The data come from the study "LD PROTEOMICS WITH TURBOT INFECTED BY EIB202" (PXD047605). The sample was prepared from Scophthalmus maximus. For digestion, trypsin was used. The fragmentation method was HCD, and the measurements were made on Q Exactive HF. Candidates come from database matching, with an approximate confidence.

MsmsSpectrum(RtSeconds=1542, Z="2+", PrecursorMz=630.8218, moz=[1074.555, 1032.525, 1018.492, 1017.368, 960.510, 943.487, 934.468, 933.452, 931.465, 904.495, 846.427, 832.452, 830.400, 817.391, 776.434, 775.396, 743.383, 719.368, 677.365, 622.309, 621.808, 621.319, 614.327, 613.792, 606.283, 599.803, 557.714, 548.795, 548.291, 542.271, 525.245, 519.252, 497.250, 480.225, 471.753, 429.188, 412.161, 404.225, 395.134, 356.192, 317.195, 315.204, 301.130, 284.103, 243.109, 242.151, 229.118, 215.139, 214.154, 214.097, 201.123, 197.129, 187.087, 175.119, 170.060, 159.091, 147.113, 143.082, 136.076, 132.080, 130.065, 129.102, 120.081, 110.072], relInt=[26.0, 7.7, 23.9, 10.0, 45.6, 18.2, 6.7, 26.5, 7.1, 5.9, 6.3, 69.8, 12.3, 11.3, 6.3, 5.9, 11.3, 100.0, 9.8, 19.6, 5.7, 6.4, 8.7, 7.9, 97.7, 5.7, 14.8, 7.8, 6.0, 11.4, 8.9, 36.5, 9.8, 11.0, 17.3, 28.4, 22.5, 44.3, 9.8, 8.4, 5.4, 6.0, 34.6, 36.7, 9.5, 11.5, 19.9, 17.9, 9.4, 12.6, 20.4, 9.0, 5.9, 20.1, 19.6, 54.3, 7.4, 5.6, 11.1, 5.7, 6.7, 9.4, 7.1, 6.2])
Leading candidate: DLVSADESPSLK
Confidence: fairly high
Chemical formula: C53H89N13O22; Calculated monoisotopic mass: 1259.6245 Da; Intensity explained: 11%; Bonds covered: 5 of 11; Precursor neutral mass: 1259.629 Da; Residues the ladder does not order: D1-L2, D6-L11
Ions assigned: y1-H2O+ (129.102), y1+ (147.113), a2+ (201.123), b2+ (229.118), p-H2O++ (621.808), p-NH3++ (622.309), y7+ (775.396), y8+ (846.427), y9+ (933.452), y10+ (1032.525)